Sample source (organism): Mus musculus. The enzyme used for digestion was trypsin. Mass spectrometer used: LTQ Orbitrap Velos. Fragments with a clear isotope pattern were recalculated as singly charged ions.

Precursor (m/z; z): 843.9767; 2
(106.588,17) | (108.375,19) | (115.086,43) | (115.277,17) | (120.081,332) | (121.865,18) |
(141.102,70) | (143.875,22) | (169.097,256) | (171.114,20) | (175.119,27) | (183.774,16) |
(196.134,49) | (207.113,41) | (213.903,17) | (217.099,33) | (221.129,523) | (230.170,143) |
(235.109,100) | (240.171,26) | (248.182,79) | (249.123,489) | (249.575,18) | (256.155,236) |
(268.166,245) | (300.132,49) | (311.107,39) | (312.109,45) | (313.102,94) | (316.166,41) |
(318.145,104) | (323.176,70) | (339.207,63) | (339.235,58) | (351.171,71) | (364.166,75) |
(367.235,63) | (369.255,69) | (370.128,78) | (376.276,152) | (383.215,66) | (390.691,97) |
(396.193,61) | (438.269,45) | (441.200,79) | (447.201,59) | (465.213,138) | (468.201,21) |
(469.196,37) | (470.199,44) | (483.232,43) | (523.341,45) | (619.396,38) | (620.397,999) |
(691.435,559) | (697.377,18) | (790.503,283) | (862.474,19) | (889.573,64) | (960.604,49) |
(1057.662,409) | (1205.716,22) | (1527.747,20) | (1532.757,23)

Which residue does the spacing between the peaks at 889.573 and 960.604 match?
Gap: 71.031 | Match: alanine (A) | Residue mass: 71.037

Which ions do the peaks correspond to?
y1 = 376.276, y2 = 523.341, y3 = 620.397, y4 = 691.435, y5 = 790.503, y6 = 889.573, y7 = 960.604, y8 = 1057.662, b2 = 249.123, b3 = 396.193, b4-H2O = 465.213, a2 = 221.129, internal PA-CO = 141.102, internal PA = 169.097, internal AV = 171.114, internal FS-CO = 207.113, internal FS-H2O = 217.099, internal FS = 235.109, internal PAV = 268.166, internal FPA = 316.166, internal PAVV = 367.235, internal PAVVA = 438.269, imm. F = 120.081, tag ion = 230.170

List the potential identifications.
TFFSFPAVVAPFK(+229.16), probability 99%

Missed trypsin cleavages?
No.

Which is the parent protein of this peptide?
Glycine--tRNA ligase (Gars1, Q9CZD3), residues 593 to 605.